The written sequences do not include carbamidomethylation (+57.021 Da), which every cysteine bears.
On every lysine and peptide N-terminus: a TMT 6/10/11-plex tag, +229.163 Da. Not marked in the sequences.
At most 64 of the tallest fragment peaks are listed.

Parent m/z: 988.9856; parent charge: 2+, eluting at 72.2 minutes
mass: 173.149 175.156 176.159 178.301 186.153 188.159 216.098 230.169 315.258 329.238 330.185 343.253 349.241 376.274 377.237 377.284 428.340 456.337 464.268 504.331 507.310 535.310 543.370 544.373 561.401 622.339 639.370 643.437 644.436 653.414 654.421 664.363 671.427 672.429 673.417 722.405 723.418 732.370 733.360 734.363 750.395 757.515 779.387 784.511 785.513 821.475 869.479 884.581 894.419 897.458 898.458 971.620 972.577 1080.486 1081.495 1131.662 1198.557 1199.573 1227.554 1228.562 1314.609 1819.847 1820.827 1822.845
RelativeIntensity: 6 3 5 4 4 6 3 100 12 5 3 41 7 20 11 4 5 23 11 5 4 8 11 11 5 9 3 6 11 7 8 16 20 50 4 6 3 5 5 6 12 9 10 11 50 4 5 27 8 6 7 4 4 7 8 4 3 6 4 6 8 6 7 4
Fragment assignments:
- 376.27: y1 +K
- 504.33: y2 +Q
- 664.36: y3 +C
- 779.39: y4 +D
- 894.42: y5 +D
- 1080.49: y6 +W
- 1227.55: y7 +F
- 377.24: b1 +F
- 464.27: b2 +S
- 535.31: b3 +A
- 622.34: b4 +S
- 750.40: b5 +Q
- 897.46: b6 +F
- 1198.56: b8 +WD
- 733.36: b5-NH3
- 349.24: a1
- 507.31: a3
- 722.41: a5
- 230.17: tag ion
- 1081.50: y6 isotope
Peptide call: FSASQFWDDCQK (confidence 0.99)
Elemental formula: C83[13C]8H131N19[15N]2O26S; Theoretical neutral mass: 1975.9504 Da; Precursor mass error: +3.2 ppm; Matched intensity: 37%; Cleavages seen: 11 of 11; Precursor neutral mass: 1975.957 Da

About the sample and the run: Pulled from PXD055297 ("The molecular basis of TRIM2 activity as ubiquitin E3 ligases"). The study's record names Homo sapiens and Mus musculus. Sample details: method: TMT isobaric labelling, high pH reversed-phase fractionation, nanoLC-MS/MS DDA; fraction: fraction 3. The peptides result from digestion with trypsin. Dissociation method: HCD.